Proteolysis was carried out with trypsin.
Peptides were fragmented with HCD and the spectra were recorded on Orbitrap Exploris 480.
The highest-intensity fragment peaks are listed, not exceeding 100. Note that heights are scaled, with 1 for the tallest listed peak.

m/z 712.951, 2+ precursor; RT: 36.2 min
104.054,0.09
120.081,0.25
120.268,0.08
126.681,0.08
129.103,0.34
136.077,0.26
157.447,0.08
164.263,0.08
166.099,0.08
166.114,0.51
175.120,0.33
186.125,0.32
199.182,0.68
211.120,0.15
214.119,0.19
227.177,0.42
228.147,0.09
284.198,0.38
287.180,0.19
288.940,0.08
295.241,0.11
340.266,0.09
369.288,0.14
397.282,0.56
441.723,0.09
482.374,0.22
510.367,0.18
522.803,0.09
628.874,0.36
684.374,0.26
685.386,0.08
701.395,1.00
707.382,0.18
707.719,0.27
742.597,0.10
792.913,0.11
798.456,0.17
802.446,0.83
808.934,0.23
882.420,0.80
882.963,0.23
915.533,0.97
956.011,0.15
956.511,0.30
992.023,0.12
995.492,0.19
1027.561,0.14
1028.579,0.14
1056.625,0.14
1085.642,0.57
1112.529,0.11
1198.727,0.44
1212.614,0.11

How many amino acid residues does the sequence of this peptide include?
It contains 14 residues.

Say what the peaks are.
y(1) +R 175.120
y(7) 701.395
y(8) +T 802.446
y(9) +L 915.533
y(11) +GI 1085.642
y(12) +L 1198.727
b(2) +LI 227.177
b(3) +L 340.266
b(4) +G 397.282
b(5) +I 510.367
y(7)-NH3 684.374
a(2) 199.182
a(4) 369.288
a(5) 482.374
int ILG 284.198

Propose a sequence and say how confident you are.
- LILGILTPSAGTIR, 99%

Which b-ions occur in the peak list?
b2, b3, b4 and b5.

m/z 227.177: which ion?
That's b(2) at m/z 227.177, in other words the first 2 residues (LI), charge 1+.